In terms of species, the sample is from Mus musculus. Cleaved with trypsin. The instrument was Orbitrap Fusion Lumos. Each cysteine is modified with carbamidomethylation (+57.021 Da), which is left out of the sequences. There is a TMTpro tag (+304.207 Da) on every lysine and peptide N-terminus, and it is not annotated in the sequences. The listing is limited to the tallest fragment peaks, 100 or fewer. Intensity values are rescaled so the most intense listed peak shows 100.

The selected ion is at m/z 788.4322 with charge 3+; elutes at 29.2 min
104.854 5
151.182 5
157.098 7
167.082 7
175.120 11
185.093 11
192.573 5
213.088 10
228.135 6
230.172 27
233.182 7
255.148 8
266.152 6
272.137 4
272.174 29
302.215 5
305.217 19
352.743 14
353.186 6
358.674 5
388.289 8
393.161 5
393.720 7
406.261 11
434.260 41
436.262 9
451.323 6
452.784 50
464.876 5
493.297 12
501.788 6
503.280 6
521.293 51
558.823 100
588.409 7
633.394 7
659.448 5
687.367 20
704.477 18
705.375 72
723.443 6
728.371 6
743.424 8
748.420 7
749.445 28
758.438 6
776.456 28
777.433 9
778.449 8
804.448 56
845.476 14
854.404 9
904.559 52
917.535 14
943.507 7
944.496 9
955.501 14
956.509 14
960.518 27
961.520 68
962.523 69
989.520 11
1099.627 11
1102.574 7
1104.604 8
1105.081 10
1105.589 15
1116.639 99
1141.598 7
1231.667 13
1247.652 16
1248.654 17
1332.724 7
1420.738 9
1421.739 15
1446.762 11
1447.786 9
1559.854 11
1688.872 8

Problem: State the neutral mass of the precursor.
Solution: By the relation M = (m/z − 1.00728) × 3, M is 2362.275 Da.

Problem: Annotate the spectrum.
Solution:
ion	m/z
int. SP-CO	157.10
int. SP-H2O	167.08
y1	175.12
int. SP	185.09
int. DP	213.09
int. LN	228.14
y2-NH3	255.15
y2	272.17
cleaved tag	305.22
y3++	352.74
a1	406.26
b1	434.26
y5++	452.78
a2	493.30
y6-NH3++	501.79
b2-H2O	503.28
b2	521.29
y7++	558.82
int. AEK	633.39
b4-H2O	687.37
y3	704.48
b4	705.38
int. DAEK	748.42
a5	776.46
b5	804.45
int. PDAEK	845.48
y5	904.56
b6	917.54
y15-H2O++	956.51
y7	1116.64
y8	1231.67
b9	1247.65
b9 M+1	1248.65
y9	1332.72
y10	1446.76
y11	1559.85

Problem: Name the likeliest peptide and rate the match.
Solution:
#1 ESPSVLNTDPDAEKPR	very high, 99%

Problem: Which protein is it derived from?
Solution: Potassium/sodium hyperpolarization-activated cyclic nucleotide-gated channel 1 (Hcn1, O88704), residues 890 to 905.